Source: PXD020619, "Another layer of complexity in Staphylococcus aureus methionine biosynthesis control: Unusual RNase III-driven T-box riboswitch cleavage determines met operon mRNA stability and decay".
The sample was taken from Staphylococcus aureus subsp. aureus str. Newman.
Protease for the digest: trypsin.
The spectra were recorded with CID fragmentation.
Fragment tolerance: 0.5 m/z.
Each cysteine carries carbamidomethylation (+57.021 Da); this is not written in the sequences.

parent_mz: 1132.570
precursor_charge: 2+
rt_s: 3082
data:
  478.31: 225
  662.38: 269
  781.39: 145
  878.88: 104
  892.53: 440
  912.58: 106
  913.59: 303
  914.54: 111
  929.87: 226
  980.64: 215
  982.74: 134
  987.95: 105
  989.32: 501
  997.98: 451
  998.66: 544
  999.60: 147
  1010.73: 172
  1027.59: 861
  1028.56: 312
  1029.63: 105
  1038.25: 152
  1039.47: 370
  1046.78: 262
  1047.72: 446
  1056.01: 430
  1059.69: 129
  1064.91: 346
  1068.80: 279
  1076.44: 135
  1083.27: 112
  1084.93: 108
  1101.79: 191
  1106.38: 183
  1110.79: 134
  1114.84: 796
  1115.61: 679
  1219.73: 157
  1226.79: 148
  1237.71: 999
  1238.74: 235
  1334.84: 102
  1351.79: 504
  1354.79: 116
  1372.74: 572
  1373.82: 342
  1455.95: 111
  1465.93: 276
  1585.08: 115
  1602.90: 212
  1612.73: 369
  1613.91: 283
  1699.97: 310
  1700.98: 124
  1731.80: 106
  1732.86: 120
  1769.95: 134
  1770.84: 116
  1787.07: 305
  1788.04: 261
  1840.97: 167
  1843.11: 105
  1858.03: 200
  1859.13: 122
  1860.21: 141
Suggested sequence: IGVHASSFNNPTFTEEQNK[Label:13C(6)15N(2)]K[Label:13C(6)15N(2)], probability 99%
Modified residues: a heavy SILAC label on K19 and a heavy SILAC label on K20 | Chemical formula: C86[13C]12H150N24[15N]4O33 | Calculated mass: 2263.1204 Da | Intensity explained: 61% | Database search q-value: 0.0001 | Neutral mass: 2263.125 Da | Order not shown by the fragments: P11-T12, T14-E15, Q17-K20
Annotated peaks:
m/z 478.31: b5
m/z 662.38: y5
m/z 781.39: b8-H2O
m/z 892.53: y7
m/z 913.59: b9
m/z 914.54: b9 13C
m/z 929.87: y16++
m/z 997.98: y17++
m/z 1027.59: b10
m/z 1028.56: b10 13C
m/z 1039.47: y8
m/z 1047.72: y18++
m/z 1076.44: y19++
m/z 1219.73: y10-H2O
m/z 1237.71: y10
m/z 1238.74: y10 13C
m/z 1351.79: y11
m/z 1354.79: b13-H2O
m/z 1372.74: b13
m/z 1373.82: b13 13C
m/z 1465.93: y12
m/z 1602.90: b15
m/z 1612.73: y13
m/z 1613.91: y13 13C
m/z 1699.97: y14
m/z 1700.98: y14 13C
m/z 1731.80: b16
m/z 1732.86: b16 13C
m/z 1769.95: y15-NH3
m/z 1770.84: y15-NH3 13C
m/z 1787.07: y15
m/z 1788.04: y15 13C
m/z 1840.97: y16-NH3
m/z 1858.03: y16
m/z 1859.13: y16 13C